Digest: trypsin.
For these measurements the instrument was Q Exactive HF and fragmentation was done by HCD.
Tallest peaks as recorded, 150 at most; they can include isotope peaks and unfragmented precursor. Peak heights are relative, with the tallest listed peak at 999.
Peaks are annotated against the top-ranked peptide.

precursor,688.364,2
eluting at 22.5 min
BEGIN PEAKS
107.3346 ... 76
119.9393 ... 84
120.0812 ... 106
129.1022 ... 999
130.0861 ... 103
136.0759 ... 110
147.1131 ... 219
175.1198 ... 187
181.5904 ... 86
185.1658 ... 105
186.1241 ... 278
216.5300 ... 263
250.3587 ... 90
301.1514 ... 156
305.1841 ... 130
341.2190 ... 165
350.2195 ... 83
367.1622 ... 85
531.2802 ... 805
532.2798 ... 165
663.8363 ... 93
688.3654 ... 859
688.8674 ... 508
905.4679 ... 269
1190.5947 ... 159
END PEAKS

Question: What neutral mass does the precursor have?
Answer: 1374.713 Da = 2 × (m/z − 1.00728).

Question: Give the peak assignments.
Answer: 147.1131 is y1 +K, 305.1841 is y3 +SA, 531.2802 is y5 +PE, 905.4679 is y8 +FNI, 1190.5947 is y11 +DGI, 186.1241 is b2 +GK, 301.1514 is b3 +D, 129.1022 is y1-H2O, 130.0861 is y1-NH3, 688.3654 is prec^2, 120.0812 is F immonium, 532.2798 is y5 13C, 688.8674 is prec^2 13C

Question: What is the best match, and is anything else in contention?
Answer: GKDGIFNIPESAK (99%)